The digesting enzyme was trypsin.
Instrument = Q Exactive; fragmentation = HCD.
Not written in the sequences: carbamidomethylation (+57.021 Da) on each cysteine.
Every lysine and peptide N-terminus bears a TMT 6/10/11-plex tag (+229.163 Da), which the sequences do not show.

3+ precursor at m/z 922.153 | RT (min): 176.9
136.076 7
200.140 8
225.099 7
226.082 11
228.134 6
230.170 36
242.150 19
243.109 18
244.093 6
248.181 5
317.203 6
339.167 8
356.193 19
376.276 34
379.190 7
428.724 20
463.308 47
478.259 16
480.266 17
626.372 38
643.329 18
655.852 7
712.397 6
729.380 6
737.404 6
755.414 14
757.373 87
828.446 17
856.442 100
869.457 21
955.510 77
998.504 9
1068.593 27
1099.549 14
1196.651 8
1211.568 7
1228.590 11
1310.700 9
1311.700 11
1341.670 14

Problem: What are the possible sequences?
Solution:
- SYYNVVLQNILETENEYSK: 0.99

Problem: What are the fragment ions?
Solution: immonium Y = 136.076, int NI-CO = 200.140, int EN-H2O = 226.082, int NI = 228.134, intact tag = 230.170, int LQ = 242.150, int QN = 243.109, int EN = 244.093, b1 = 317.203, int LQN = 356.193, y1 = 376.276, y2 = 463.308, b2 = 480.266, y3 = 626.372, b3 = 643.329, a4 = 729.380, y4-H2O = 737.404, y4 = 755.414, b4 = 757.373, a5 = 828.446, b5 = 856.442, y5 = 869.457, b6 = 955.510, y6 = 998.504, b7 = 1068.593, y7 = 1099.549, b8 = 1196.651, y8-NH3 = 1211.568, y8 = 1228.590, b9 = 1310.700, b9 isotope = 1311.700, y9 = 1341.670

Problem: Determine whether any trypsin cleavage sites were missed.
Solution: None were missed.

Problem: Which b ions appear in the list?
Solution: b1, b2, b3, b4, b5, b6, b7, b8 and b9.